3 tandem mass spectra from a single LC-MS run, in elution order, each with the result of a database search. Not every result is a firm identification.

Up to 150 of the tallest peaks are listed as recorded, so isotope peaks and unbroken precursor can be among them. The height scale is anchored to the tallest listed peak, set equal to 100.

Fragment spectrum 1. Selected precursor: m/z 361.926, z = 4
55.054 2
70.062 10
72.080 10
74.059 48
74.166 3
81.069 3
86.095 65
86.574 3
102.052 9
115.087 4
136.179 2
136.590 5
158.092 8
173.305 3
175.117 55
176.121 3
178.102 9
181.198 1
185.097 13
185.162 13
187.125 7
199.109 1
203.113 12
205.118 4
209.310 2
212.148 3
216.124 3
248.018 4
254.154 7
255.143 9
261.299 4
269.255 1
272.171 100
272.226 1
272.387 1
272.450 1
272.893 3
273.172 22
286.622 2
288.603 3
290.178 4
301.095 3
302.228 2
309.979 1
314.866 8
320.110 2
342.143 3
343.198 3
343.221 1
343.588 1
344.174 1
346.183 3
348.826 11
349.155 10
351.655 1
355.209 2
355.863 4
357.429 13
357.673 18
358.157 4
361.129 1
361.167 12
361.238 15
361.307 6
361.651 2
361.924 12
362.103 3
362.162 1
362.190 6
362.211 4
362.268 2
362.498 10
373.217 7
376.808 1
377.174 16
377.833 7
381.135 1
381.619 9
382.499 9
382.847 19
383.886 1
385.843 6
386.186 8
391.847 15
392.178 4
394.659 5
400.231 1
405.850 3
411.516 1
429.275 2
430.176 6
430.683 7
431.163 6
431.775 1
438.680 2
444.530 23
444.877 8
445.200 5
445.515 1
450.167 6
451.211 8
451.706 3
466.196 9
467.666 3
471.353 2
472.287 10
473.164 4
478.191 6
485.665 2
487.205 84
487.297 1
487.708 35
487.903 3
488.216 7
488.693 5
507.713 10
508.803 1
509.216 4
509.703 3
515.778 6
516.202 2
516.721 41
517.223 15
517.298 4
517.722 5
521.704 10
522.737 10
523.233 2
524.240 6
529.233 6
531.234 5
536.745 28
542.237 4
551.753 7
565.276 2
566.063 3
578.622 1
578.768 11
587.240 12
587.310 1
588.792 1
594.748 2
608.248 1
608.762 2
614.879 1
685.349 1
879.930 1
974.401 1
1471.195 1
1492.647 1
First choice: none found
Neutral mass: 1443.675 Da

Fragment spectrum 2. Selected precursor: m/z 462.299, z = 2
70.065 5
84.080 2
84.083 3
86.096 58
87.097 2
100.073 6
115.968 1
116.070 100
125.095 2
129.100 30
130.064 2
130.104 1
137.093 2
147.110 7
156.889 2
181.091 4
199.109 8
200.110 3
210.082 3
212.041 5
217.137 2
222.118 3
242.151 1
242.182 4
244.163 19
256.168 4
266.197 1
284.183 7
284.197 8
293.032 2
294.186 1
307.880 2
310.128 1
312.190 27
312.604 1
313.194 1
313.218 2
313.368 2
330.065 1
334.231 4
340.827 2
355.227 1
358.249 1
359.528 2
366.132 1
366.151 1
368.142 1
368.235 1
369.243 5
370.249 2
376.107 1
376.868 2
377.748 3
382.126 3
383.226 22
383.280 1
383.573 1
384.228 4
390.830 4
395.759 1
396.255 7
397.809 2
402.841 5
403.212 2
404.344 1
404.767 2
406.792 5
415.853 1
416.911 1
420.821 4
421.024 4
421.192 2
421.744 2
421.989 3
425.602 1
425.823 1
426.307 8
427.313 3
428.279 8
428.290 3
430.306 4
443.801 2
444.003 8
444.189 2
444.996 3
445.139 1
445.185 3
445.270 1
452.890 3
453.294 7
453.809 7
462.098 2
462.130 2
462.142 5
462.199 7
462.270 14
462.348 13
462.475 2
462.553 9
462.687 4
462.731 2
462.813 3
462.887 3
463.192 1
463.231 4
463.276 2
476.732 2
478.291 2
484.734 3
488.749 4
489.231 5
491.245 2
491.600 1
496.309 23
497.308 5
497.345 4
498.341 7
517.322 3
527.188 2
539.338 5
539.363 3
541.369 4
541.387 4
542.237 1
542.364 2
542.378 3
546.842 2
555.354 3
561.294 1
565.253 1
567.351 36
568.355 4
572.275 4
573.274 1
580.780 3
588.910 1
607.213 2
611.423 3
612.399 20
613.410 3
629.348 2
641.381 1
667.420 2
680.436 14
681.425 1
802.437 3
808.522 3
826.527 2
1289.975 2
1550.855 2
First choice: (fo)-IGLALALKP (65%); else (fo)-LGLALALKP (25%)
I/L variants: identical fragment masses.
Neutral mass: 922.583 Da
Interpreted peaks, assuming the first: 70.065 (immonium P); 84.080 (immonium K-NH3); 86.096 (immonium L/I); 87.097 (immonium L/I 13C); 116.070 (y1); 199.109 (b2); 200.110 (b2 13C); 242.151 (internal GLA); 244.163 (y2); 284.197 (a3); 312.190 (b3); 313.194 (b3 13C); 383.226 (b4); 384.228 (b4 13C); 395.759 (b8-H2O 2+); 396.255 (b8-NH3 2+); 404.767 (b8 2+); 426.307 (internal LALK); 427.313 (internal LALK 13C); 428.290 (y4); 453.294 (prec-H2O 2+); 478.291 (b5-H2O); 496.309 (b5); 497.308 (b5 13C); 541.369 (y5); 567.351 (b6); 568.355 (b6 13C); 612.399 (y6); 680.436 (b7); 808.522 (b8)

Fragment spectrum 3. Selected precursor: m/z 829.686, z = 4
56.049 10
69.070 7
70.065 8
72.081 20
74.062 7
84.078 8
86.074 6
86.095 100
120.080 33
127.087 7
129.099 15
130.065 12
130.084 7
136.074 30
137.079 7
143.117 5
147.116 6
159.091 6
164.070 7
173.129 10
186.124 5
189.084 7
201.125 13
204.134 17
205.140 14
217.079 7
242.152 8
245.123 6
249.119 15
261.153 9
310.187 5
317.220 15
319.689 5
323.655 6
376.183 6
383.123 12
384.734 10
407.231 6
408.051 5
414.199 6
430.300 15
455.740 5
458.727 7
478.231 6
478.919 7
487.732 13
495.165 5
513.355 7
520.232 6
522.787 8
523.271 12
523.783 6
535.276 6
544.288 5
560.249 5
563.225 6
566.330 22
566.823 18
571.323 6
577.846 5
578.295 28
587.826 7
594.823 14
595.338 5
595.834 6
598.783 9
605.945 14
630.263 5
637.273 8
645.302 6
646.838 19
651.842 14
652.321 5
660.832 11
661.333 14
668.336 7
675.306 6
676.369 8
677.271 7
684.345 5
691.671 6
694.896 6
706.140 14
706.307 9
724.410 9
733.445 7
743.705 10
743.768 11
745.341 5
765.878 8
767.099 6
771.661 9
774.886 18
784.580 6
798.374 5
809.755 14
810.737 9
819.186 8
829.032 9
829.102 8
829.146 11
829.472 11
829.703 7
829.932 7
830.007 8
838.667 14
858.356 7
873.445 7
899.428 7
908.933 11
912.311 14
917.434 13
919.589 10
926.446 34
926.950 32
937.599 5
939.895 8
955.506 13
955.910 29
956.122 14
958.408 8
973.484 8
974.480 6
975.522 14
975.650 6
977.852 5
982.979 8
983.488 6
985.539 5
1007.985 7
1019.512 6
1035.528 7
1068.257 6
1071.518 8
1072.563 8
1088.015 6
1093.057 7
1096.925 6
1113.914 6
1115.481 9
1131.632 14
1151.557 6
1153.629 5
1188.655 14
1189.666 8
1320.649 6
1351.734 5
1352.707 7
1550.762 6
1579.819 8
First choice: none found
Neutral mass: 3314.715 Da

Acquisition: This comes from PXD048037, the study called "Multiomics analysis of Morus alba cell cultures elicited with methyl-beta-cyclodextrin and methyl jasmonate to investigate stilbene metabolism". Material from Morus alba was analysed. Peptides were generated by digestion with trypsin. Which instrument and fragmentation? 6550 iFunnel Q-TOF LC/MS and CID.